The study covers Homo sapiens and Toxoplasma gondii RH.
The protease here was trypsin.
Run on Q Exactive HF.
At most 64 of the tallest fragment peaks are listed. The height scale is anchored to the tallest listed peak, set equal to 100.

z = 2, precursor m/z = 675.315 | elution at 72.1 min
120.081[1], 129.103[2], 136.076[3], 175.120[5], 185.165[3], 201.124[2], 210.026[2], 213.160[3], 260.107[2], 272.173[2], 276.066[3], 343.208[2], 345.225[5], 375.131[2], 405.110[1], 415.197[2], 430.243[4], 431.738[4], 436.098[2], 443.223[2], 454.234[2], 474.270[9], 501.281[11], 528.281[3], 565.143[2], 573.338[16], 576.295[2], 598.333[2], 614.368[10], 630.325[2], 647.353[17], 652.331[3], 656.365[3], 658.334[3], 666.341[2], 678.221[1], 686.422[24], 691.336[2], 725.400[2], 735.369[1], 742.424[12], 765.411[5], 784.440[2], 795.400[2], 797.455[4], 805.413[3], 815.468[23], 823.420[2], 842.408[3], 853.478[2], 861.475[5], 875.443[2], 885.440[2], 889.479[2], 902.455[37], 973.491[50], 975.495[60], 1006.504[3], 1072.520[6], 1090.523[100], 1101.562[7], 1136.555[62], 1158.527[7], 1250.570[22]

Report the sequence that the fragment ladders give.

For the precursor at m/z 675.315 in charge state 2+, the neutral mass is 1348.615 Da.

y series (read from the C-terminus; start 19.018, water plus a proton):
y1 175.120: +156.102 = R
y3 345.225: +170.105 = a gap that fits A + V, or G + L/I (order open)
y4 474.270: +129.045 = E
y5 573.338: +99.068 = V
y6 686.422: +113.084 = L/I
y7 815.468: +129.046 = E
y8 975.495: +160.027 = C(+57.02)
y9 1090.523: +115.028 = D
Intact peptide (MH+) less the final y ion: 259.10 = a gap that fits C(+57.02) + V, or M + Q (order open)

b ions: N-terminus first, starting mass one proton (1.007):
b2 260.107: +259.100 = a gap that fits C(+57.02) + V, or M + Q (order open)
b3 375.131: +115.024 = D

Reading, N- to C-terminus: (259.100 Da)DC[Carbamidomethyl]ELVE(170.105 Da)R (unresolved stretches are given as masses). Any L could be I.

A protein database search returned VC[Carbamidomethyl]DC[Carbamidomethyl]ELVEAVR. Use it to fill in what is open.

Gap 259.100 -> VC[Carbamidomethyl] (259.099)
Gap 170.105 -> AV (170.106)
Total: 1348.612 Da calculated, 1348.615 Da from the precursor.

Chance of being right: 0.99
Explained peaks: 175.120 [y1] | 260.107 [b2] | 276.066 [int. C[Carbamidomethyl]D] | 345.225 [y3] | 375.131 [b3] | 405.110 [int. DC[Carbamidomethyl]E] | 436.098 [int. C[Carbamidomethyl]DC[Carbamidomethyl]] | 474.270 [y4] | 565.143 [int. C[Carbamidomethyl]DC[Carbamidomethyl]E] | 573.338 [y5] | 686.422 [y6] | 797.455 [y7-H2O] | 815.468 [y7] | 975.495 [y8] | 1072.520 [y9-H2O] | 1090.523 [y9]
Probable second peptide in the scan: VLYAC[Carbamidomethyl]QLASAPR (2+), giving 213.160 [b2] | 272.173 [y2] | 343.208 [y3] | 430.243 [y4] | 501.281 [y5] | 614.368 [y6] | 742.424 [y7] | 902.455 [y8] | 973.491 [y9] | 1006.504 [b9] | 1136.555 [y10]